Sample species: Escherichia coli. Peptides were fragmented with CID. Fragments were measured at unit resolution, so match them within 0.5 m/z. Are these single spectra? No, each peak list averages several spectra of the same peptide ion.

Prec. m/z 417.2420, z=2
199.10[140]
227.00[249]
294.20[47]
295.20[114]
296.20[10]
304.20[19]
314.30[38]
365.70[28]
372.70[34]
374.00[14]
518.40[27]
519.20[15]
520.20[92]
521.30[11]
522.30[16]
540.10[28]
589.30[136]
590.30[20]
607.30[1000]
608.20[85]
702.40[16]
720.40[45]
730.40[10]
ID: LLSPEFK
Match confidence: confident, 98%
Modifications: none | Protein's organism: Escherichia coli | Order taken from the database: P4-E5, F6-K7
Assigned peaks: 199.10 = a2, 227.00 = b2, 294.20 = y2, 295.20 = y5-H2O++, 314.30 = b3, 520.20 = y4, 521.30 = y4 M+1, 540.10 = b5, 589.30 = y5-H2O, 607.30 = y5, 608.20 = y5 M+1, 720.40 = y6